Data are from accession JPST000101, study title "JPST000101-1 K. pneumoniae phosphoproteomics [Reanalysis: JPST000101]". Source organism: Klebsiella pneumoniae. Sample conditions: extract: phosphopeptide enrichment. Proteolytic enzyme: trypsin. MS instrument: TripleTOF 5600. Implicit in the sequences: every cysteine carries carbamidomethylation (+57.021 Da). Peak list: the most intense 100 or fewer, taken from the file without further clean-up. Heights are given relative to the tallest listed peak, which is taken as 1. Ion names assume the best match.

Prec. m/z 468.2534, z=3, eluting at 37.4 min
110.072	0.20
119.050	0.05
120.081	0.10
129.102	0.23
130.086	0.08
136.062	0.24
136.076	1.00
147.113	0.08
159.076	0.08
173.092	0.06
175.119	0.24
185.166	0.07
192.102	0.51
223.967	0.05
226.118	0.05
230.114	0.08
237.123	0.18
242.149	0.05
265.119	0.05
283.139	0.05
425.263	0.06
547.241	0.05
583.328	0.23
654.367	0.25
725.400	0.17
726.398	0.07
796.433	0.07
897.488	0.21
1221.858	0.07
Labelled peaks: {"175.12": "y1 +R", "425.26": "y3 +IH", "583.33": "y5 +GT", "654.37": "y6 +A", "725.40": "y7 +A", "796.43": "y8 +A", "897.49": "y9 +T", "265.12": "b2 +YT", "237.12": "a2", "159.08": "int(TG)", "173.09": "int(TA)", "230.11": "int(TGA)", "242.15": "int(GAI)", "110.07": "H immonium", "136.08": "Y immonium", "726.40": "y7 13C"}
Sequence: YTGAITAAAGTIHR
How sure: 0.99
Modified residues: none
Chemical formula: C61H99N19O19
Calculated mass: 1401.7365 Da
Precursor error: +1.4 ppm
Cleavages seen: 8 of 13
Observed mass: 1401.738 Da
Order not fixed by the main ion series: Y1-T2, G3-I5, G10-T11, I12-H13